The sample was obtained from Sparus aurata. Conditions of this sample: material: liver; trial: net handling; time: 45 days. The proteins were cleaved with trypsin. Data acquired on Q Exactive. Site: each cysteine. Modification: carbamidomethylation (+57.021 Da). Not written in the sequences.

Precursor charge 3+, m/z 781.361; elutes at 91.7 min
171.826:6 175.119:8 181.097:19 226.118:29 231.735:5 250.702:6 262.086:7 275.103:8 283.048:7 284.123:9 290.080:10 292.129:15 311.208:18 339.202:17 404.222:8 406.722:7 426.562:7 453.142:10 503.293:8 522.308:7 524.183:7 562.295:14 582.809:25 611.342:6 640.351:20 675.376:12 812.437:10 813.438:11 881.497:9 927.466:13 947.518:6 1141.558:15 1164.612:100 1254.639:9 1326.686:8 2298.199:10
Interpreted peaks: 175.119: y1 +R, 404.222: y3 +TQ, 503.293: y4 +V, 640.351: y5 +H, 881.497: y7 +IQ, 1164.612: y10 +PGE, 582.809: y10 2+, 292.129: b2 +YQ, 275.103: b2-NH3, 262.086: internal CE-CO, 284.123: internal PGE, 290.080: internal CE, 453.142: internal CEY, 524.183: internal SFCE
Matches:
- YQTSFCEYVPGEIQHVTQR (90%)
Modifications: only the fixed ones
Explained intensity: 50%
Backbone bonds with an ion: 7 of 18
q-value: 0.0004
Protein: ATP-dependent 6-phosphofructokinase (PFKL, A0A671Z490)
Protein's organism: Sparus aurata
Measured neutral mass: 2341.061 Da
Residues whose order the peaks leave open: Y1-Q2, T3-V9, P10-E12, I13-Q14, T17-Q18